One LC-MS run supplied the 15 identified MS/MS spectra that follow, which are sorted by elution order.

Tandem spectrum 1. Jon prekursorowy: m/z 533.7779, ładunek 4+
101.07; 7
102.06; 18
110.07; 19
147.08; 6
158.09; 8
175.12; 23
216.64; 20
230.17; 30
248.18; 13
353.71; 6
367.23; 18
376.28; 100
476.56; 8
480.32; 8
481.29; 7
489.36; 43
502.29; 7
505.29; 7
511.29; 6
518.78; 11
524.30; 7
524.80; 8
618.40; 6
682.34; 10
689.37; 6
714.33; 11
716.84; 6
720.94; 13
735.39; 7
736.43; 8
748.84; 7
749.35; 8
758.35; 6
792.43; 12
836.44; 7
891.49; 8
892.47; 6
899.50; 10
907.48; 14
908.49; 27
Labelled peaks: 376.28 y1, 489.36 y2, 230.17 cleaved tag, 110.07 Imm-H, 102.06 Imm-E, 367.23 b1, 518.78 b6(2+), 714.33 b9(2+), 899.50 b5, 736.43 b4, 480.32 b2, 476.56 b9(3+), 749.35 b10-17(2+), 748.84 b10-18(2+), 101.07 Imm-Q, 618.40 y3
First choice: (+229.16)-HIQQYHM(+15.99)EDSEIK(+229.16) - confident

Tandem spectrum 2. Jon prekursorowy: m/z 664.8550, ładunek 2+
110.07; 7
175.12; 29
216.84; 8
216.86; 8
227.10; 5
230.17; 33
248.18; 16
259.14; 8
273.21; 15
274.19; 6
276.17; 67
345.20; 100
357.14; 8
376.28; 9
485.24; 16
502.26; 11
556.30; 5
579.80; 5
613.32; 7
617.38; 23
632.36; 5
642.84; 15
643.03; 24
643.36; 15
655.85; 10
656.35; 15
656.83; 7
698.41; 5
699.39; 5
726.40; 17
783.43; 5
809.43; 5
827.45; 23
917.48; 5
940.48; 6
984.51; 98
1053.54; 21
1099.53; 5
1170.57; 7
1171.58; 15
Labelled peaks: 345.20 b1, 984.51 y9, 276.17 y2, 230.17 cleaved tag, 175.12 y1, 827.45 b6, 1053.54 b8, 726.40 b5, 485.24 y4-17, 656.35 prec-17(2+), 502.26 y4, 655.85 prec-18(2+), 259.14 y2-17, 613.32 b4, 809.43 b6-18, 556.30 b3, 227.10 internal PE
First choice: (+229.16)-DPNGLTPETR - confident

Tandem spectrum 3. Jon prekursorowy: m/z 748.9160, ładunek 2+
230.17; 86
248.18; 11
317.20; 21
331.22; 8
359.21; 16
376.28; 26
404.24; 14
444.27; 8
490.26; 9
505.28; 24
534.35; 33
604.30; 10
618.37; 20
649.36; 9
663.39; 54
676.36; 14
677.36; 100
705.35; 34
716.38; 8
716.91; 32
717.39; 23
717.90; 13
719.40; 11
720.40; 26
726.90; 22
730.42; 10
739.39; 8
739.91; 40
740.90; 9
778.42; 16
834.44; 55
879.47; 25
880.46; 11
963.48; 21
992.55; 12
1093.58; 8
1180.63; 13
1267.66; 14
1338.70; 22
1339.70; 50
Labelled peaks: 230.17 cleaved tag, 834.44 b6, 663.39 y4, 739.91 prec-18(2+), 534.35 y3, 376.28 y1, 879.47 y6, 505.28 b3, 963.48 b7, 317.20 b1, 618.37 b4, 778.42 y5, 404.24 b2, 1180.63 y9, 992.55 y7, 719.40 b5, 1093.58 y8
First choice: (+229.16)-SSTLTDEGTK(+229.16) - confident

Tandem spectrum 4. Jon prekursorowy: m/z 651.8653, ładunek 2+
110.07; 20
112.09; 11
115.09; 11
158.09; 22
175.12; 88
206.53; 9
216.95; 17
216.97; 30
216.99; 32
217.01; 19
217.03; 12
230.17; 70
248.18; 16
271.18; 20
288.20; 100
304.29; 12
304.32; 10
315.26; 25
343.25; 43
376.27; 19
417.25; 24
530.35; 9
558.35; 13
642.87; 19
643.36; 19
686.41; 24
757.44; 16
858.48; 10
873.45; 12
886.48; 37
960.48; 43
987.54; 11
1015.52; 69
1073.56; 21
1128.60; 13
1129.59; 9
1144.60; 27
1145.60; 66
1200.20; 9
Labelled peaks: 288.20 y2, 175.12 y1, 230.17 cleaved tag, 1015.52 b7, 343.25 b1, 960.48 y8, 886.48 b6, 315.26 a1, 686.41 b4, 417.25 y3, 158.09 y1-17, 271.18 y2-17, 643.36 prec-17(2+), 642.87 prec-18(2+), 757.44 b5, 1128.60 b8, 558.35 b3, 873.45 y7, 112.09 Imm-R-17, 858.48 a6, 530.35 a3
First choice: (+229.16)-LSQQAEELR - confident

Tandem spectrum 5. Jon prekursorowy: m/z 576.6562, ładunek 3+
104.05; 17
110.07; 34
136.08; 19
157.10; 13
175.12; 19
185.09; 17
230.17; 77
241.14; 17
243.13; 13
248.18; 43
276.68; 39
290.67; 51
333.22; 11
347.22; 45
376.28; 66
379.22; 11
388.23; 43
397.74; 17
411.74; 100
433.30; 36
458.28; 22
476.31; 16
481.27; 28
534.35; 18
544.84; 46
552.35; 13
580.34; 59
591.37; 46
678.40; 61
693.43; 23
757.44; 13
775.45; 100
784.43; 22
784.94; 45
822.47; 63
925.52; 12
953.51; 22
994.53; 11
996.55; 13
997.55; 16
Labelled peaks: 411.74 b6(2+), 775.45 y6, 230.17 cleaved tag, 376.28 y1, 822.47 b6, 678.40 y5, 580.34 b4, 290.67 b4(2+), 591.37 y4, 347.22 b5(2+), 388.23 y6(2+), 433.30 y2, 110.07 Imm-H, 481.27 b3, 693.43 b5, 953.51 b7, 534.35 y3, 185.09 internal PS, 241.14 b3(2+), 104.05 Imm-M, 243.13 internal LE, 552.35 a4, 757.44 y6-18, 157.10 internal GV, 925.52 a7, 379.22 y6-18(2+)
First choice: (+229.16)-GHGVLEMPSGTGK(+229.16) - confident

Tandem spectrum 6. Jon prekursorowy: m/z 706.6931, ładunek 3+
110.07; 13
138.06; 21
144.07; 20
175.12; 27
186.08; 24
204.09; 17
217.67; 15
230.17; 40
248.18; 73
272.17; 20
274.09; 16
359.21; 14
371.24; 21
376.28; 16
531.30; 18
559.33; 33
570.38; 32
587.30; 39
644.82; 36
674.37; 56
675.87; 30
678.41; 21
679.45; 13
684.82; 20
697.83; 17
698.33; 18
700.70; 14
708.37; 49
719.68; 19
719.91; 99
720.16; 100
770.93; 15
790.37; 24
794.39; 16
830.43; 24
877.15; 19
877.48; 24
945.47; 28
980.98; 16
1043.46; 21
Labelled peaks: 230.17 cleaved tag, 587.30 y11(2+), 644.82 y12(2+), 945.47 b7, 175.12 y1, 790.37 y8, 531.30 b3, 794.39 y15(2+), 700.70 prec-18(3+)
First choice: (+229.16)-SVDALDDINRPGSTESGR - fairly confident

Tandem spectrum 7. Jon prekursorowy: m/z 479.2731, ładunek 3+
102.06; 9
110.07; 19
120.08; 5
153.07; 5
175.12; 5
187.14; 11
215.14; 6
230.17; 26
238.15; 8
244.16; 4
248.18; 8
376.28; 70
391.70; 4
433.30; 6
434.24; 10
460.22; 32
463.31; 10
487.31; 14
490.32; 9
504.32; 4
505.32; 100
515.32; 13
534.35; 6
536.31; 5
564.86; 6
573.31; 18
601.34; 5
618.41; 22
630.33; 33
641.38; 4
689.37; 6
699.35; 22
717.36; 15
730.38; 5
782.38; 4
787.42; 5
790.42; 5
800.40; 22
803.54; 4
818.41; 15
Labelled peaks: 505.32 y2, 376.28 y1, 630.33 b4, 460.22 b2, 230.17 cleaved tag, 800.40 b6-18, 618.41 y3, 699.35 b5-18, 573.31 b3, 717.36 b5, 818.41 b6, 487.31 y2-18, 187.14 internal TL-28, 102.06 Imm-E, 689.37 a5, 215.14 internal TL, 790.42 a6, 244.16 y2-18(2+)
First choice: (+229.16)-DDLGSTLEK(+229.16) - confident

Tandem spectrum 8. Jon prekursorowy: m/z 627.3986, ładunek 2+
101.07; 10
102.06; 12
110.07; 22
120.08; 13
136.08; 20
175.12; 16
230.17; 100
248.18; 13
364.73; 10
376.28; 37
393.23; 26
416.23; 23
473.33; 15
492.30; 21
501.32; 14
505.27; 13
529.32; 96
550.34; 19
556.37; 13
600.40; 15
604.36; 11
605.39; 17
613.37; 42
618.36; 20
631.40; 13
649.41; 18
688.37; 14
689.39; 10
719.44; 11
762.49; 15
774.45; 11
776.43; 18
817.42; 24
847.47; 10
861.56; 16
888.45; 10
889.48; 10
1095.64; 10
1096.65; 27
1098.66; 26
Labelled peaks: 230.17 cleaved tag, 376.28 y1, 393.23 b1, 492.30 b2, 136.08 Imm-Y, 550.34 y3, 649.41 y4, 605.39 b3, 861.56 y6, 762.49 y5, 631.40 y4-18
First choice: (+229.16)-YVIVSSK(+229.16) - confident

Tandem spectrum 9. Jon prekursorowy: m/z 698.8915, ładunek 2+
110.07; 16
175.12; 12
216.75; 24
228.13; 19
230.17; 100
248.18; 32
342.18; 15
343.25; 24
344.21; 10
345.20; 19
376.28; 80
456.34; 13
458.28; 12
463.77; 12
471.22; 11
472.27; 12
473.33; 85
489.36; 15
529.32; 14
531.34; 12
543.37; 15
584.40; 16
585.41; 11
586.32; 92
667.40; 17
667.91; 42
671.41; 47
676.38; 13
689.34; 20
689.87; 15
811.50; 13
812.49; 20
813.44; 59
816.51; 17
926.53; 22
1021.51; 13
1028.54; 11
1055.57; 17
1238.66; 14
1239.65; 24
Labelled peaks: 230.17 cleaved tag, 376.28 y1, 345.20 b1, 529.32 b3, 1021.51 b7, 676.38 b4, 458.28 b2
First choice: (+229.16)-DLAFTEDK(+229.16) - fairly confident

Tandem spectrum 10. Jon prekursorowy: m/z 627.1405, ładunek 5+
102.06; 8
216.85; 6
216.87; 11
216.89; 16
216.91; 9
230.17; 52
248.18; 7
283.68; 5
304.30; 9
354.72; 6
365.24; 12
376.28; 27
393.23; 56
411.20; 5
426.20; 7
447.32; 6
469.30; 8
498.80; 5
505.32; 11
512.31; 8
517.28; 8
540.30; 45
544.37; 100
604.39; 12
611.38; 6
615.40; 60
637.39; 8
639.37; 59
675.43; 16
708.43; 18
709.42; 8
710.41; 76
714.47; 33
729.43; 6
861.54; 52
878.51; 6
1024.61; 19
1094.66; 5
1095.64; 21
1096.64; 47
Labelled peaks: 230.17 cleaved tag, 861.54 y6, 708.43 b6, 675.43 y4, 604.39 y3, 505.32 y2, 469.30 b3, 102.06 Imm-E, 637.39 b5
First choice: (+229.16)-APAPAAPAAEPQAEAPVASSEQSVAVK(+229.16)E - fairly confident
Looks chimeric with: (+229.16)-YFVAPAK(+229.16) (2+, m/z 627.39): 376.28 y1, 447.32 y2, 540.30 b2, 544.37 y3, 615.40 y4, 639.37 b3, 710.41 b4, 714.47 y5, 878.51 b6

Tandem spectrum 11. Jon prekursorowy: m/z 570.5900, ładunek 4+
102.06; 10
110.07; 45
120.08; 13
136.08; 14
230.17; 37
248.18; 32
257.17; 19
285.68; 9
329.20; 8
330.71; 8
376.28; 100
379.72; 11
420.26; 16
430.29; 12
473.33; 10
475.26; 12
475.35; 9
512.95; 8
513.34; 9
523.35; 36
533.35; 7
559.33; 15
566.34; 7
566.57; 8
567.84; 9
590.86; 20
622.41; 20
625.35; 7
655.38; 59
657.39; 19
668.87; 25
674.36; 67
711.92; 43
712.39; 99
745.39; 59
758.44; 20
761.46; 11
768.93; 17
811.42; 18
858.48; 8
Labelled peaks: 376.28 y1, 655.38 b7(2+), 110.07 Imm-H, 711.92 b8(2+), 230.17 cleaved tag, 758.44 y5, 590.86 b6(2+), 257.17 y2(2+), 657.39 y4, 420.26 b3(2+), 761.46 b9(2+), 379.72 y5(2+), 102.06 Imm-E, 285.68 y3(2+), 513.34 y2, 329.20 y4(2+), 533.35 b5(2+), 566.34 prec-17(4+)
First choice: (+229.16)-HK(+229.16)DIIDELVTSGHK(+229.16) - confident

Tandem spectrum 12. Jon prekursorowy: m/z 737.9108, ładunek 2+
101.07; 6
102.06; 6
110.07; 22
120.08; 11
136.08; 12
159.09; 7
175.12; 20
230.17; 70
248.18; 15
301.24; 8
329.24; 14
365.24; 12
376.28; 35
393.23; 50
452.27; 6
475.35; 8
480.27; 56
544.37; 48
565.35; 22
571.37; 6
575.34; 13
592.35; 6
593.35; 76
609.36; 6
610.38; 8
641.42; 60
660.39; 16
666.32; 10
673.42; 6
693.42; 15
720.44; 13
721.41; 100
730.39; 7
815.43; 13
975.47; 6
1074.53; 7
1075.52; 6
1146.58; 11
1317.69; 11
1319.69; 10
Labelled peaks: 230.17 cleaved tag, 175.12 y1, 660.39 y5, 329.24 b1, 815.43 b5, 1146.58 y9, 301.24 a1, 1074.53 b7, 571.37 b3, 102.06 Imm-E, 975.47 b6
First choice: (+229.16)-VLEEDC(+57.02)VILR - fairly confident

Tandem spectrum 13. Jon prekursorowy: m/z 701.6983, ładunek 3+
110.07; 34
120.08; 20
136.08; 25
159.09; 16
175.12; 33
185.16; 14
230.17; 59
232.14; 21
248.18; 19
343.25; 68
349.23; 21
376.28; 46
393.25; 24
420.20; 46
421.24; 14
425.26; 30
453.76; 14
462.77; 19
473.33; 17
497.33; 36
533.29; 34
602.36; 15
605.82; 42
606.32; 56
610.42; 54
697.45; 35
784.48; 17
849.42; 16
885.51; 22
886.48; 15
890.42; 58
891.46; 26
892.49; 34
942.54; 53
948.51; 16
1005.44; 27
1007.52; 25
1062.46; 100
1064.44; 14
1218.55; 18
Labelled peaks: 1062.46 y11, 343.25 b1, 230.17 cleaved tag, 890.42 y9, 610.42 b4, 942.54 b8, 420.20 y4, 497.33 b3, 697.45 b5, 533.29 y5, 175.12 y1, 1005.44 y10, 232.14 y2, 1218.55 y13, 784.48 b6
First choice: (+229.16)-IPGISSTGVGDGGNELGMGR - confident

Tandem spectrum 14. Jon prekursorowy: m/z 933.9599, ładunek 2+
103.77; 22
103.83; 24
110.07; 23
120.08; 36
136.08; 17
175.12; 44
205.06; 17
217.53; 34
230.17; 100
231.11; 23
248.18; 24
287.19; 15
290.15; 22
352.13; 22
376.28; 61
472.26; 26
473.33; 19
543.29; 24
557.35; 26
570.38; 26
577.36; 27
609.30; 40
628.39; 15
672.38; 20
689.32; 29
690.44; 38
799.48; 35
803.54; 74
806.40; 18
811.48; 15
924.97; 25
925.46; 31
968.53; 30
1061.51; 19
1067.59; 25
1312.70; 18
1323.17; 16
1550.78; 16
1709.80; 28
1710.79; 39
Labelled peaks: 230.17 cleaved tag, 175.12 y1, 672.38 b6, 1061.51 b9, 806.40 y7, 287.19 b1
First choice: (+229.16)-GTGGGLMEEMNAMLAR - fairly confident

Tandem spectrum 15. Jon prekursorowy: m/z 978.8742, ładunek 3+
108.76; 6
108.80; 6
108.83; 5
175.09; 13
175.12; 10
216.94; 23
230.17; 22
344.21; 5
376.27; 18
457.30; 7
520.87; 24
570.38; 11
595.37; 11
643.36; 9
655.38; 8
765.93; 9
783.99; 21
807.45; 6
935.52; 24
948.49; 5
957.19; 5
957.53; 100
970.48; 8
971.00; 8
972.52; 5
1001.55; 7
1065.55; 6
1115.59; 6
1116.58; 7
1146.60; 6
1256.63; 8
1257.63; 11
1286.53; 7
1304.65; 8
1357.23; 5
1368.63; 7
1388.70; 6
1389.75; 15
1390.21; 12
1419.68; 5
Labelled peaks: 957.53 prec-64(3+), 520.87 b5(2+), 230.17 cleaved tag, 783.99 b11(2+), 570.38 b3, 175.12 y1, 1304.65 y11-64, 457.30 b2, 1116.58 y9-64, 1368.63 y11, 1065.55 y8, 344.21 b1, 1419.68 y12-64
First choice: (+229.16)-NLILK(+229.16)PGGSLDGMDM(+15.99)LQNFLQR - fairly confident

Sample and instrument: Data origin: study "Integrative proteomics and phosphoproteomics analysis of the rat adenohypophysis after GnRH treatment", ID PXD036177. This one is from Rattus norvegicus. The study asks how gonadotropin-releasing hormone (GnRH) stimulation changes protein abundance and protein phosphorylation in the rat adenohypophysis, in relation to FSH synthesis and secretion. Male rats received a GnRH analog (gonadorelin) or served as negative controls, three pooled replicates per group. Samples were TMT-labelled, combined, fractionated by high-pH HPLC and analysed for the proteome and an IMAC-enriched phosphoproteome. The peptides come from proteins digested with trypsin. Instrument: Q Exactive HF (fragmentation by HCD).